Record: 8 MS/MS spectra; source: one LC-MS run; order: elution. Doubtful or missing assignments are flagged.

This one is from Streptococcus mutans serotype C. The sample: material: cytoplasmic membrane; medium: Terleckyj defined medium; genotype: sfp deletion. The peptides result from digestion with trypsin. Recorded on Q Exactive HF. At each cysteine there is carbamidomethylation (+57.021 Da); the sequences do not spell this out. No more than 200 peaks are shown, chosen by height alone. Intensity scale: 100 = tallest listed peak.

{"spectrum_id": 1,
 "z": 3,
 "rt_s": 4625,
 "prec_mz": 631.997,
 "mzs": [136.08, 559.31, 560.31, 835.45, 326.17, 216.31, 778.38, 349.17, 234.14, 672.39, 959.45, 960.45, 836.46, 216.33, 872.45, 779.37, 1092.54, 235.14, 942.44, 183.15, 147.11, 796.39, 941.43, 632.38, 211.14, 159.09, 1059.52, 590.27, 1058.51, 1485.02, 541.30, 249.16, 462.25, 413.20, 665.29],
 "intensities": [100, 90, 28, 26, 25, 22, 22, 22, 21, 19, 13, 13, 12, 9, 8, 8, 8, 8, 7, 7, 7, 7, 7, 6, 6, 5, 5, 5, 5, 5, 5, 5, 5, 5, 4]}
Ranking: {"LPGNQQGTYVYLPIDSK picked at isotope +1": 0.99}
Matched peaks: 147.11 [y1] | 234.14 [y2] | 349.17 [y3] | 462.25 [y4] | 559.31 [y5] | 672.39 [y6] | 835.45 [y7] | 211.14 [b2] | 796.39 [b8] | 959.45 [b9] | 1058.51 [b10] | 541.30 [y5-18] | 778.38 [b8-18] | 779.37 [b8-17] | 941.43 [b9-18] | 942.44 [b9-17] | 183.15 [a2] | 326.17 [int PID] | 136.08 [immonium Y] | 560.31 [y5 13C] | 960.45 [b9 13C] | 1059.52 [b10 13C]

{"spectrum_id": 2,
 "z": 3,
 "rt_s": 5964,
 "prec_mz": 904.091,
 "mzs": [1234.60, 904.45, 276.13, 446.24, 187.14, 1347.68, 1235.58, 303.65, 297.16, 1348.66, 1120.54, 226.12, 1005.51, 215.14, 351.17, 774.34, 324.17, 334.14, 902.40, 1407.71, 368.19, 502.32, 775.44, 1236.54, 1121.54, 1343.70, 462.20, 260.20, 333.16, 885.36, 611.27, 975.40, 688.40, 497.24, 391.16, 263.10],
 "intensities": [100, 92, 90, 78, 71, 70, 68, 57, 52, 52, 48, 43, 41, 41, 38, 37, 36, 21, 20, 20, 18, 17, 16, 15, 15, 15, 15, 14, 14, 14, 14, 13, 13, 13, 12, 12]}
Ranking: {"AN(deam)FQPQAAENYQLNDTESWEIIK": 0.75, "ANFQ(deam)PQAAENYQLNDTESWEIIK": 0.05}
Matched peaks for the first candidate: 260.20 [y2] | 187.14 [y3^2] | 502.32 [y4] | 688.40 [y5] | 775.44 [y6] | 1005.51 [y8] | 1120.54 [y9] | 1234.60 [y10] | 1347.68 [y11] | 334.14 [b3] | 462.20 [b4] | 297.16 [int PQA] | 368.19 [int PQAA] | 391.16 [int N(deam)FQ] | 611.27 [int PQAAEN] | 1121.54 [y9 13C]

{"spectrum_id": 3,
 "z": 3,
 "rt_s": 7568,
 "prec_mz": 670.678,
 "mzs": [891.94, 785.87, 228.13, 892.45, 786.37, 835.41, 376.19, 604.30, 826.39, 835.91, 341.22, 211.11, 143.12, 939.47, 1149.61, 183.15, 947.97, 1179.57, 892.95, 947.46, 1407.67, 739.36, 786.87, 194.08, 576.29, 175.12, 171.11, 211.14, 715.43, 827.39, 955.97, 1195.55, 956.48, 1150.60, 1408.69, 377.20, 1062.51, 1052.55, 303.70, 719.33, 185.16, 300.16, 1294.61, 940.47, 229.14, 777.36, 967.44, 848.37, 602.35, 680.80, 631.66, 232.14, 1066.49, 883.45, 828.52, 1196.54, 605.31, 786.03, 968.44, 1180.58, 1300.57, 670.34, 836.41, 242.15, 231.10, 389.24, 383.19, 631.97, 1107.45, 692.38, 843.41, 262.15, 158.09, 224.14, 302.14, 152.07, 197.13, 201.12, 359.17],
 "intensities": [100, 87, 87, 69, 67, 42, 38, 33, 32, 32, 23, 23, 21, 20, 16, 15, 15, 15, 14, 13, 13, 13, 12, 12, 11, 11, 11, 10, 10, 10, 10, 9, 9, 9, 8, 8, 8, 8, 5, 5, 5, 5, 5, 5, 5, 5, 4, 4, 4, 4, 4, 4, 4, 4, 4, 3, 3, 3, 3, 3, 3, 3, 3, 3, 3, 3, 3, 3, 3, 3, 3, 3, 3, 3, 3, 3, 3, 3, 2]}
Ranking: {"VQIVPLFETIEDLDNSR with a sodium ion in place of a proton (+21.982 Da) (unlocalised)": 0.90}
Matched peaks: 175.12 [y1] | 262.15 [y2] | 376.19 [y3] | 604.30 [y5] | 719.33 [y6] | 848.37 [y7] | 1062.51 [y9] | 680.80 [y11^2] | 785.87 [y13^2] | 835.41 [y14^2] | 891.94 [y15^2] | 955.97 [y16^2] | 228.13 [b2] | 341.22 [b3] | 158.09 [y1-17] | 359.17 [y3-17] | 777.36 [y13-17^2] | 947.46 [y16-17^2] | 211.11 [b2-17] | 183.15 [int PL-28] | 197.13 [int VP] | 211.14 [int PL] | 242.15 [int QI] | 229.14 [b2 13C] | 377.20 [y3 13C] | 605.31 [y5 13C] | 786.37 [y13^2 13C] | 786.87 [y13^2 13C2] | 835.91 [y14^2 13C] | 836.41 [y14^2 13C2] | 892.45 [y15^2 13C] | 892.95 [y15^2 13C2] | 956.48 [y16^2 13C]

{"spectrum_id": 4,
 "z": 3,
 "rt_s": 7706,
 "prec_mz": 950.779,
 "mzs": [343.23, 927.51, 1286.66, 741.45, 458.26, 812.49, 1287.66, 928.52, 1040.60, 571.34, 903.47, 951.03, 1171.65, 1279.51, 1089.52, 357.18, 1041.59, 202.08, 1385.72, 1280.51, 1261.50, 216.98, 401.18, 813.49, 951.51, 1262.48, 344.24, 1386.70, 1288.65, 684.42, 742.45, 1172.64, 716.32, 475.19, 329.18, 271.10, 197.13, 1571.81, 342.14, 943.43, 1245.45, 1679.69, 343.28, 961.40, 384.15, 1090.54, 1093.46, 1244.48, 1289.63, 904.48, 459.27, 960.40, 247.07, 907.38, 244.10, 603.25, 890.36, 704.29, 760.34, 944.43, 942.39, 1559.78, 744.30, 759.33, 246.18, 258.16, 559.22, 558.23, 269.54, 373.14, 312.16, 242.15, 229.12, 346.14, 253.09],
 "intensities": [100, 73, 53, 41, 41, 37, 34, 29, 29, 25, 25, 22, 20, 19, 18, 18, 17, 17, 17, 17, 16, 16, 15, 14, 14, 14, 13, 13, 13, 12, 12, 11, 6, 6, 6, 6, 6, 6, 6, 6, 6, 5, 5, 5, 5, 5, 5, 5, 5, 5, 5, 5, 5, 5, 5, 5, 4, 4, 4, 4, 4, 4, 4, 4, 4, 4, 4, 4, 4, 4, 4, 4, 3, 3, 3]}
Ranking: {"NSSAGTGFNAAN(deam)GEWVDMIDAGIIDPVK": 0.95}
Matched peaks: 246.18 [y2] | 343.23 [y3] | 458.26 [y4] | 571.34 [y5] | 684.42 [y6] | 741.45 [y7] | 812.49 [y8] | 927.51 [y9] | 1040.60 [y10] | 1171.65 [y11] | 1286.66 [y12] | 1385.72 [y13] | 1571.81 [y14] | 202.08 [b2] | 907.38 [b10] | 1093.46 [b12] | 1279.51 [b14] | 1679.69 [b17] | 271.10 [b3-18] | 342.14 [b4-18] | 704.29 [b8-18] | 890.36 [b10-17] | 961.40 [b11-17] | 1261.50 [b14-18] | 1262.48 [b14-17] | 197.13 [int PV] | 229.12 [int ID] | 247.07 [int DM] | 312.16 [int DPV] | 346.14 [int VDM] | 357.18 [int IDAG] | 401.18 [int WVD] | 475.19 [int DMID] | 344.24 [y3 13C] | 459.27 [y4 13C] | 742.45 [y7 13C] | 813.49 [y8 13C] | 928.52 [y9 13C] | 1041.59 [y10 13C] | 1172.64 [y11 13C] | 1280.51 [b14 13C] | 1287.66 [y12 13C]

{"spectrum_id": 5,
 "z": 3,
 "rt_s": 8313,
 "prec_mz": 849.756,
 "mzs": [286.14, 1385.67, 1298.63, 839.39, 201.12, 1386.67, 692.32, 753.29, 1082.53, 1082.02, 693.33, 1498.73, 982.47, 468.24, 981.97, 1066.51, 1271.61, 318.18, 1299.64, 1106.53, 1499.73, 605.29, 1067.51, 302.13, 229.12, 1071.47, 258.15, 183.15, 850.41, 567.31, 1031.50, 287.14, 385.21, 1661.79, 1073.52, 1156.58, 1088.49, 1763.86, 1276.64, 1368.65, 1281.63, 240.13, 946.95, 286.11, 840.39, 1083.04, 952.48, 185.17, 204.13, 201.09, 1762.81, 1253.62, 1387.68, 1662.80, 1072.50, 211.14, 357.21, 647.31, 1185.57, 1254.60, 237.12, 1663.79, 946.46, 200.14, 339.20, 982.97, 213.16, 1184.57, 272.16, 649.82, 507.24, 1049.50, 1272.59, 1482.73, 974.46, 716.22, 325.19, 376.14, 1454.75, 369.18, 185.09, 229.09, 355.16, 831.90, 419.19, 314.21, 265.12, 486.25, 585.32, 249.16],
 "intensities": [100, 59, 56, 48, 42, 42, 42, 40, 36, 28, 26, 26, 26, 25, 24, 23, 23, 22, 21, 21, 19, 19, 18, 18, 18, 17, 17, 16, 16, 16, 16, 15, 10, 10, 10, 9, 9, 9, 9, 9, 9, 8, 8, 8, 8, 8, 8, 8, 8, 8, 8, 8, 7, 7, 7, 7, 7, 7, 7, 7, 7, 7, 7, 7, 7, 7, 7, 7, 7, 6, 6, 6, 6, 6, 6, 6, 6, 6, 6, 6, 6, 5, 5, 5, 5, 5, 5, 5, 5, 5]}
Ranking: no peptide assigned

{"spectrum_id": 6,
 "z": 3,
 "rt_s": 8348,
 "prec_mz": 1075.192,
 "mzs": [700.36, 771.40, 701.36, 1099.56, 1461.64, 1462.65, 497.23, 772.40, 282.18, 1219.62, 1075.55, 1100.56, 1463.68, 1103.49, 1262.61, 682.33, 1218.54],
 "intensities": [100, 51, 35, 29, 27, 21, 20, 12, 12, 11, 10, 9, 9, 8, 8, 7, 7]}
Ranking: {"NMPGSVIAM(ox)ANMDIPAIFAYGGTIAPGNLDGK picked at isotope +1": 0.30, "NMPGSVIAMANM(ox)DIPAIFAYGGTIAPGNLDGK picked at isotope +1": 0.20, "NM(ox)PGSVIAMANMDIPAIFAYGGTIAPGNLDGK picked at isotope +1": 0.10}
Positional isomers that this scan does not fully resolve.
Matched peaks for the first candidate: 700.36 [y7] | 771.40 [y8] | 1099.56 [y12] | 1262.61 [y25^2] | 1461.64 [b14] | 1463.68 [y15-17] | 682.33 [b7-17] | 282.18 [int IPA] | 497.23 [int PGNLD] | 701.36 [y7 13C] | 772.40 [y8 13C] | 1462.65 [b14 13C]

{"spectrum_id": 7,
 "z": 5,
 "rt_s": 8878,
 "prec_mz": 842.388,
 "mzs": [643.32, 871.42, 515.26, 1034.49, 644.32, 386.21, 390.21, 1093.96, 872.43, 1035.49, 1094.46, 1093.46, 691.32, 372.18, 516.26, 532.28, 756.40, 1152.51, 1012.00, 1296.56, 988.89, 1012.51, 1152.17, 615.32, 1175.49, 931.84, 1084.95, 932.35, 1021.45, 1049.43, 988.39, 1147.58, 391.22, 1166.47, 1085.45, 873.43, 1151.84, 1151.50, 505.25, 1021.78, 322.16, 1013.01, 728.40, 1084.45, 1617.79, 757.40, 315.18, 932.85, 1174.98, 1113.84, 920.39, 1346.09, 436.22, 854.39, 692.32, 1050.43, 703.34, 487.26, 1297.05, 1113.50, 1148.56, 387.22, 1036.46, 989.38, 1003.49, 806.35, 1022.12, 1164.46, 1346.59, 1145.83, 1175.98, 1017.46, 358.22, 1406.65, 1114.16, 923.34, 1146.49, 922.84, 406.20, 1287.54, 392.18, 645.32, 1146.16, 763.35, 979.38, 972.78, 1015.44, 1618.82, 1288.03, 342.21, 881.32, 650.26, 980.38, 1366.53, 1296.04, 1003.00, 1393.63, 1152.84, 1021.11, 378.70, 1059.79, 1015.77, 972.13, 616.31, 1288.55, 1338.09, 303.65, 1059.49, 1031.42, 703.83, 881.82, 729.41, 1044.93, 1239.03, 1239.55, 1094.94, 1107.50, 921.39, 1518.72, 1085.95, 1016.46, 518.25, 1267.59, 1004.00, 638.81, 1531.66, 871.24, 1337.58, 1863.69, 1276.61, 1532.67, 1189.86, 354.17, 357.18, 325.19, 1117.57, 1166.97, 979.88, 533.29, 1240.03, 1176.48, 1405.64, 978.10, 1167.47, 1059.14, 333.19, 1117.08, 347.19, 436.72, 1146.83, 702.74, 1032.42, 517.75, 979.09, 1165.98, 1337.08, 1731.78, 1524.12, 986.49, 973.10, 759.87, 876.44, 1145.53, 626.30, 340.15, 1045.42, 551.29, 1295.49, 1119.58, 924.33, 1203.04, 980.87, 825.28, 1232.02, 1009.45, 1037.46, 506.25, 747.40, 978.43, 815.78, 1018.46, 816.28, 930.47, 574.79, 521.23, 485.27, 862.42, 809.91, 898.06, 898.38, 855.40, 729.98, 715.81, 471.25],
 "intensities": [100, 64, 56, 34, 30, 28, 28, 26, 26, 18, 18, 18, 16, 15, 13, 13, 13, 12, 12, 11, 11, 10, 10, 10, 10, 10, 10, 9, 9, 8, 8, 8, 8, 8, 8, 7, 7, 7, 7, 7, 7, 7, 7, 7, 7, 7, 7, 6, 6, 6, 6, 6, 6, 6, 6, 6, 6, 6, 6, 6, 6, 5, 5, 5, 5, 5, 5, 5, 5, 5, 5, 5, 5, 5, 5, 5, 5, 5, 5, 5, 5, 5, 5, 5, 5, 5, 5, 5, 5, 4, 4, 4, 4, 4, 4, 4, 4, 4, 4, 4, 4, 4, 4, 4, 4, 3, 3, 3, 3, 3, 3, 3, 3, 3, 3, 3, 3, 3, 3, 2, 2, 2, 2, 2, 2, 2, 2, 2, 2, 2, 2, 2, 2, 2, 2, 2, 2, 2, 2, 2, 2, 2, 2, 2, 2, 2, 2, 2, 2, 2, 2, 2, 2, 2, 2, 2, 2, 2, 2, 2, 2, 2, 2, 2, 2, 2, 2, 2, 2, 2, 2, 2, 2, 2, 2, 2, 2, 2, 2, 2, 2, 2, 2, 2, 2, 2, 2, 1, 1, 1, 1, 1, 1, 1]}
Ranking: {"RSAAEQIDYIEELVNKYPIITIEDAMDENDWDGWK with a calcium ion in place of two protons (+37.947 Da) (unlocalised)": 0.90}
Matched peaks: 333.19 [y2] | 390.21 [y3] | 505.25 [y4] | 691.32 [y5] | 806.35 [y6] | 920.39 [y7] | 1049.43 [y8] | 1164.46 [y9] | 1295.49 [y10] | 1366.53 [y11] | 881.32 [y14^2] | 931.84 [y15^2] | 988.39 [y16^2] | 1044.93 [y17^2] | 1093.46 [y18^2] | 1174.98 [y19^2] | 1239.03 [y20^2] | 1296.04 [y21^2] | 978.10 [y24^3] | 1021.11 [y25^3] | 1151.50 [y28^3] | 315.18 [b3] | 386.21 [b4] | 515.26 [b5] | 643.32 [b6] | 322.16 [b6^2] | 756.40 [b7] | 378.70 [b7^2] | 871.42 [b8] | 436.22 [b8^2] | 1034.49 [b9] | 517.75 [b9^2] | 1147.58 [b10] | 1276.61 [b11] | 638.81 [b11^2] | 703.34 [b12^2] | 759.87 [b13^2] | 930.47 [b16^2] | 1012.00 [b17^2] | 1117.08 [b19^2] | 1031.42 [y8-18] | 815.78 [y13-18^2] | 922.84 [y15-18^2] | 979.38 [y16-18^2] | 1084.45 [y18-18^2] | 1165.98 [y19-18^2] | 1166.47 [y19-17^2] | 1287.54 [y21-17^2] | 1337.08 [y22-17^2] | 1393.63 [y23-17^2] | 626.30 [b6-17] | 854.39 [b8-17] | 1017.46 [b9-17] | 1003.00 [b17-18^2] | 358.22 [a4] | 487.26 [a5] | 615.32 [a6] | 728.40 [a7] | 1119.58 [a10] | 342.21 [int VNK] | 354.17 [int IEE-18] | 357.18 [int QID] | 372.18 [int IEE] | 392.18 [int IDY] | 387.22 [b4 13C] | 391.22 [y3 13C] | 436.72 [b8^2 13C] | 506.25 [y4 13C] | 516.26 [b5 13C] | 644.32 [b6 13C] | 645.32 [b6 13C2] | 692.32 [y5 13C] | 729.41 [a7 13C] | 757.40 [b7 13C] | 816.28 [y13-18^2 13C] | 855.40 [b8-17 13C] | 872.43 [b8 13C] | 881.82 [y14^2 13C] | 921.39 [y7 13C] | 923.34 [y15-18^2 13C] | 932.35 [y15^2 13C] | 932.85 [y15^2 13C2] | 978.43 [y24^3 13C] | 988.89 [y16^2 13C] | 989.38 [y16^2 13C2] | 1012.51 [b17^2 13C] | 1013.01 [b17^2 13C2] | 1018.46 [b9-17 13C] | 1021.45 [y25^3 13C] | 1021.78 [y25^3 13C2] | 1022.12 [y25^3 13C3] | 1032.42 [y8-18 13C] | 1035.49 [b9 13C] | 1050.43 [y8 13C] | 1084.95 [y18-18^2 13C] | 1085.45 [y18-18^2 13C2] | 1085.95 [y18-18^2 13C3] | 1093.96 [y18^2 13C] | 1094.46 [y18^2 13C2] | 1151.84 [y28^3 13C] | 1152.17 [y28^3 13C2] | 1152.51 [y28^3 13C3] | 1166.97 [y19-17^2 13C] | 1167.47 [y19-17^2 13C2] | 1175.49 [y19^2 13C] | 1288.03 [y21-17^2 13C] | 1337.58 [y22-17^2 13C] | 1338.09 [y22-17^2 13C2]

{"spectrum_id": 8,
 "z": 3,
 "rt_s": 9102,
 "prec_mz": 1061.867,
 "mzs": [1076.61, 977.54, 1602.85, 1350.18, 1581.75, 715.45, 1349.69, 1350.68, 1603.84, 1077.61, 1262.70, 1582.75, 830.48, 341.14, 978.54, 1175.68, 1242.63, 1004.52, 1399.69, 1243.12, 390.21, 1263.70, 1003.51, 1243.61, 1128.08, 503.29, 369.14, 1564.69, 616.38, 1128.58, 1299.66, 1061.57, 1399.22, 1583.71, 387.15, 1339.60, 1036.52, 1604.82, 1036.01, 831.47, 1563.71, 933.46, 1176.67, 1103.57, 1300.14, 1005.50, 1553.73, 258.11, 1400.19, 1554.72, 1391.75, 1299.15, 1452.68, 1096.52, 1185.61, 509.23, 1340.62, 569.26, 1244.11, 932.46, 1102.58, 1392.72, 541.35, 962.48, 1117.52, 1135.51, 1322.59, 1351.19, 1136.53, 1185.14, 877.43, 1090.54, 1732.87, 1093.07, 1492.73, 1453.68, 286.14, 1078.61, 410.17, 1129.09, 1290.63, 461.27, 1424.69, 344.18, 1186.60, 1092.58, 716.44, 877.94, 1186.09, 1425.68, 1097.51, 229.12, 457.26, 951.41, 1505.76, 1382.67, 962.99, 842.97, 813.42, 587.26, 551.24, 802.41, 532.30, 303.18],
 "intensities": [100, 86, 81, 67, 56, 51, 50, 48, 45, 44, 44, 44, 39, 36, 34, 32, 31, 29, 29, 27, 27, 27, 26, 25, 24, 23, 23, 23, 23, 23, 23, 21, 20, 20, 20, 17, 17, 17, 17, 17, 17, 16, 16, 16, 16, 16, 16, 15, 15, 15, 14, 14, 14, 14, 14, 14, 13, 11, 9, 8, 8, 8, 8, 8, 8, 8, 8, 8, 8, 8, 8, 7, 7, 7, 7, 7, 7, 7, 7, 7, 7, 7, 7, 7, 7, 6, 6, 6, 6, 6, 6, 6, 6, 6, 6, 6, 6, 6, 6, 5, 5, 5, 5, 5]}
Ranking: {"EAGEVTLNDAIFGIEPNESVVFDVIISQR plus a sodium ion in place of a proton (+21.982 Da), site not determined": 0.90}
Matched peaks: 303.18 [y2] | 390.21 [y3] | 503.29 [y4] | 616.38 [y5] | 715.45 [y6] | 830.48 [y7] | 977.54 [y8] | 1076.61 [y9] | 1175.68 [y10] | 1262.70 [y11] | 1391.75 [y12] | 1602.85 [y14] | 877.43 [y15^2] | 962.48 [y17^2] | 1036.01 [y18^2] | 1092.58 [y19^2] | 1128.08 [y20^2] | 1185.61 [y21^2] | 1242.63 [y22^2] | 1299.15 [y23^2] | 1349.69 [y24^2] | 1399.22 [y25^2] | 258.11 [b3] | 387.15 [b4] | 587.26 [b6] | 1581.75 [b15] | 1290.63 [y23-17^2] | 369.14 [b4-18] | 569.26 [b6-18] | 1096.52 [b11-17] | 1563.71 [b15-18] | 1564.69 [b15-17] | 229.12 [int EV] | 286.14 [int GEV] | 341.14 [int PNE] | 877.94 [y15^2 13C] | 962.99 [y17^2 13C] | 978.54 [y8 13C] | 1036.52 [y18^2 13C] | 1077.61 [y9 13C] | 1078.61 [y9 13C2] | 1128.58 [y20^2 13C] | 1129.09 [y20^2 13C2] | 1263.70 [y11 13C] | 1299.66 [y23^2 13C] | 1582.75 [b15 13C] | 1603.84 [y14 13C]